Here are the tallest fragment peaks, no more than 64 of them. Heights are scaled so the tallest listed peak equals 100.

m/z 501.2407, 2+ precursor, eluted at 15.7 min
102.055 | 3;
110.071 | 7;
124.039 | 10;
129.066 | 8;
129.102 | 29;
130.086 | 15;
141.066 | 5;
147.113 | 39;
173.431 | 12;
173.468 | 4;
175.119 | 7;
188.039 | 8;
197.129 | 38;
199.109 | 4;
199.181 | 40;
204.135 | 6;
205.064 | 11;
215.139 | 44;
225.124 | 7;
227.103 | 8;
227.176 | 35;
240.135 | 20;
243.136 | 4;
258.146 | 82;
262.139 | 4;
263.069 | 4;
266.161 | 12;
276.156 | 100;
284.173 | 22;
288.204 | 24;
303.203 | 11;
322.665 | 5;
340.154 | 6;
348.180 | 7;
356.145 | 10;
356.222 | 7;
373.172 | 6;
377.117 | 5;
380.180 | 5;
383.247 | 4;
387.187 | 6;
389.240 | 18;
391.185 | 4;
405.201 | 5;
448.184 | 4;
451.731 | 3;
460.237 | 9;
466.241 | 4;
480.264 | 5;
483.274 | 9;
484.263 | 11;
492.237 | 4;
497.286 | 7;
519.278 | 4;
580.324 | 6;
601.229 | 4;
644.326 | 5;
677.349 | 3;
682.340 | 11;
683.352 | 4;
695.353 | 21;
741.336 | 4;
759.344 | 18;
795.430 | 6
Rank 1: EIDM(+15.99)NVHK
Est. probability: 0.99
Mods: oxidation on M4
Calculated monoisotopic mass: 1000.4648 Da
Precursor error: +2.1 ppm
Explained intensity: 34%
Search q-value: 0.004
Source protein: glutamate formimidoyltransferase (ftcD, D5RBK0)
Position in protein: 72-79
Protein's organism: Fusobacterium nucleatum
Precursor neutral mass: 1000.467 Da
Order not fixed by the main ion series: E1-I2
Peak annotations:
102.055 | 3 a1+;
110.071 | 7 immonium H;
124.039 | 10 unassigned;
129.066 | 8 unassigned;
129.102 | 29 y1-H2O+;
130.086 | 15 y1-NH3+;
141.066 | 5 unassigned;
147.113 | 39 y1+;
173.431 | 12 unassigned;
173.468 | 4 unassigned;
175.119 | 7 unassigned;
188.039 | 8 unassigned;
197.129 | 38 unassigned;
199.109 | 4 unassigned;
199.181 | 40 unassigned;
204.135 | 6 unassigned;
205.064 | 11 unassigned;
215.139 | 44 a2+;
225.124 | 7 b2-H2O+;
227.103 | 8 unassigned;
227.176 | 35 unassigned;
240.135 | 20 unassigned;
243.136 | 4 b2+;
258.146 | 82 unassigned;
262.139 | 4 unassigned;
263.069 | 4 unassigned;
266.161 | 12 y2-H2O+;
276.156 | 100 unassigned;
284.173 | 22 y2+;
288.204 | 24 unassigned;
303.203 | 11 unassigned;
322.665 | 5 y5++;
340.154 | 6 b3-H2O+;
348.180 | 7 y6-CH4SO++;
356.145 | 10 unassigned;
356.222 | 7 unassigned;
373.172 | 6 unassigned;
377.117 | 5 internal-DM(+15.99)N;
380.180 | 5 y6++;
383.247 | 4 y3+;
387.187 | 6 unassigned;
389.240 | 18 unassigned;
391.185 | 4 unassigned;
405.201 | 5 unassigned;
448.184 | 4 unassigned;
451.731 | 3 unassigned;
460.237 | 9 unassigned;
466.241 | 4 unassigned;
480.264 | 5 y4-NH3+;
483.274 | 9 unassigned;
484.263 | 11 unassigned;
492.237 | 4 precursor-H2O++;
497.286 | 7 y4+;
519.278 | 4 unassigned;
580.324 | 6 y5-CH4SO+;
601.229 | 4 b5-H2O+;
644.326 | 5 y5+;
677.349 | 3 unassigned;
682.340 | 11 unassigned;
683.352 | 4 unassigned;
695.353 | 21 y6-CH4SO+;
741.336 | 4 y6-H2O+;
759.344 | 18 y6+;
795.430 | 6 unassigned

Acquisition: The sample under study is from Fusobacterium nucleatum subsp. nucleatum ATCC 23726. Recorded for this sample: strain: ATCC 23726. The sample was digested using trypsin. Instrument used: Orbitrap Fusion. Fragmentation used: HCD.